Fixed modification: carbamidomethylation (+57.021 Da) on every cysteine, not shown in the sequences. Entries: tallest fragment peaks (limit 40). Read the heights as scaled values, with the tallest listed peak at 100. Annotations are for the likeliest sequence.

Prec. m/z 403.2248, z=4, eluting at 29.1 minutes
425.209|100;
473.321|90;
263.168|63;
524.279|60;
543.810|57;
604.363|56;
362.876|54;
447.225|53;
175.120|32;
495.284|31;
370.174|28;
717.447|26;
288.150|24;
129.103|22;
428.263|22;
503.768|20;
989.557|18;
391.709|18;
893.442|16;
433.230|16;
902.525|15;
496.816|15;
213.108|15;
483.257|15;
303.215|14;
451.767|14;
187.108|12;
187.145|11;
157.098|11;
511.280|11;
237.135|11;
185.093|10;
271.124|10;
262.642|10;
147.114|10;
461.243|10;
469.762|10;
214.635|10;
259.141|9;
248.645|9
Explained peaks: 157.098 is int. PS-28 | 175.120 is y(1) | 185.093 is int. PS | 213.108 is b(3)^2 | 237.135 is int. HV | 262.642 is b(4)^2 | 271.124 is b(2)-17 | 288.150 is b(2) | 303.215 is y(2) | 362.876 is y(10)^3 | 370.174 is int. PSGQ | 425.209 is b(3) | 447.225 is b(8)^2 | 451.767 is y(8)^2 | 473.321 is y(4) | 483.257 is int. PSGQI | 495.284 is y(9)^2 | 503.768 is b(9)^2 | 524.279 is b(4) | 543.810 is y(10)^2 | 604.363 is y(5) | 717.447 is y(6) | 893.442 is b(8) | 902.525 is y(8) | 989.557 is y(9)
Candidate: MRHVPSGQIMAVKR
Reliability: 99%
Mods: none | Theoretical neutral mass: 1608.8705 Da | Order not shown by the fragments: M1-R2, G7-Q8, A11-V12

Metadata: Origin (species): Homo sapiens. Digest: trypsin. The peptide ions were fragmented by HCD.